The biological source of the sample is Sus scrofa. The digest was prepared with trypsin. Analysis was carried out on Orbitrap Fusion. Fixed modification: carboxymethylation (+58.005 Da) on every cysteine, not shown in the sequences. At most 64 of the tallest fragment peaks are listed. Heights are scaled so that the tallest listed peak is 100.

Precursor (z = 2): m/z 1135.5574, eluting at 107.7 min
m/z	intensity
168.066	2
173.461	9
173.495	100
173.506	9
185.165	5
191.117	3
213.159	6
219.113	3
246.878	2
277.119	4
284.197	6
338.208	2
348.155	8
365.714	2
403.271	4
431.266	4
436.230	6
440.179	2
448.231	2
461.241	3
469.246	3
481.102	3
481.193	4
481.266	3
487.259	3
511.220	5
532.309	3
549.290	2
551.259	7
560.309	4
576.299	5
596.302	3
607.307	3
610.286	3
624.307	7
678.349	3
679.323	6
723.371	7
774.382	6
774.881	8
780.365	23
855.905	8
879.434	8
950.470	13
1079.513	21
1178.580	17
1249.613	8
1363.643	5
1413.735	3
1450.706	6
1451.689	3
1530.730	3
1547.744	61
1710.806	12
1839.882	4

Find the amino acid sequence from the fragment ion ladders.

For precursor m/z 1135.5574 and charge 2+: neutral mass 2269.100 Da.

y ions in order from the C-terminus, measured from water plus a proton (19.018):
y 436.230: +417.212 = an open gap
y 551.259: +115.029 = D
y 679.323: +128.064 = Q
y 780.365: +101.042 = T
y 879.434: +99.069 = V
y 950.470: +71.036 = A
y 1079.513: +129.043 = E
y 1178.580: +99.067 = V
y 1249.613: +71.033 = A
y 1450.706: +201.093 = a gap that may be N + S (this step gives no order)
y 1547.744: +97.038 = P
y 1710.806: +163.062 = Y
Step from the final y ion to the whole peptide (MH+): 559.30 = an open gap

Reading the b ions from the N-terminus, with a proton (1.007) as the start:
b2 213.159: +212.152 = a gap that may be L/I + V (this step gives no order)
b3 284.197: +71.038 = A
b4 431.266: +147.069 = F
b5 560.309: +129.043 = E
b6 723.371: +163.062 = Y

From these steps alone: [gap 212.152]AFEYP[gap 201.093]AVEAVTQD[gap 417.212].

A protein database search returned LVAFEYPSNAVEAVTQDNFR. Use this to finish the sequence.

212.152 Da is LV, whose residues add up to 212.152.
201.093 Da is SN, whose residues add up to 201.075.
417.212 Da is NFR, whose residues add up to 417.212.
Calculated mass 2269.102 Da; observed 2269.100 Da.

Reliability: 99%
Fragment ions: 185.165 a2, 191.117 internal AF-CO, 213.159 b2, 219.113 internal AF, 277.119 internal FE, 284.197 b3, 348.155 internal AFE, 403.271 a4, 431.266 b4, 436.230 y3, 440.179 internal FEY, 511.220 internal AFEY, 551.259 y4, 560.309 b5, 679.323 y5, 723.371 b6, 774.382 y14^2, 774.881 y14^2 M+1, 780.365 y6, 855.905 y15^2, 879.434 y7, 950.470 y8, 1079.513 y9, 1178.580 y10, 1249.613 y11, 1450.706 y13, 1530.730 y14-NH3, 1547.744 y14, 1710.806 y15